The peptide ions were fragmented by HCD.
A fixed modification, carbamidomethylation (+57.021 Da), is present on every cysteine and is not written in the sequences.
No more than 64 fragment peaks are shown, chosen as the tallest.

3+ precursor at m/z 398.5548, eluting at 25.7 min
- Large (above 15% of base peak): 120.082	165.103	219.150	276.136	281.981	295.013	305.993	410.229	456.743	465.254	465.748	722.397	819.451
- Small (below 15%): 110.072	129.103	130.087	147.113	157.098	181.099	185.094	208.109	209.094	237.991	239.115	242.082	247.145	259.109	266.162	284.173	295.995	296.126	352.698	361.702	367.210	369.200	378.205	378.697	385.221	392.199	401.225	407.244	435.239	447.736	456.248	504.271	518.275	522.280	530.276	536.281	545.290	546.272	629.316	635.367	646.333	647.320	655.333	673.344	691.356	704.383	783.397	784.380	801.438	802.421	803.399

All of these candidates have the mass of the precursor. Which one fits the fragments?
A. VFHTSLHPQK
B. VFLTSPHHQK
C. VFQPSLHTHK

C, i.e. VFQPSLHTHK. Count the b and y ions that match: 2 for A, 3 for B and 10 for C.

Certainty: 99%
Identified fragments: 110.072 -> imm. H | 120.082 -> imm. F | 129.103 -> y1-H2O | 130.087 -> y1-NH3 | 147.113 -> y1 | 157.098 -> int. PS-CO | 185.094 -> int. PS | 219.150 -> a2 | 239.115 -> int. HT | 247.145 -> b2 | 266.162 -> y2-H2O | 276.136 -> int. FQ | 284.173 -> y2 | 352.698 -> y6-H2O 2+ | 361.702 -> y6 2+ | 367.210 -> y3-H2O | 385.221 -> y3 | 401.225 -> y7-H2O 2+ | 410.229 -> y7 2+ | 435.239 -> int. PSLH | 465.254 -> y8-H2O 2+ | 465.748 -> y8-NH3 2+ | 504.271 -> y4-H2O | 522.280 -> y4 | 536.281 -> int. PSLHT | 635.367 -> y5 | 673.344 -> int. PSLHTH | 704.383 -> y6-H2O | 722.397 -> y6 | 801.438 -> y7-H2O | 802.421 -> y7-NH3 | 819.451 -> y7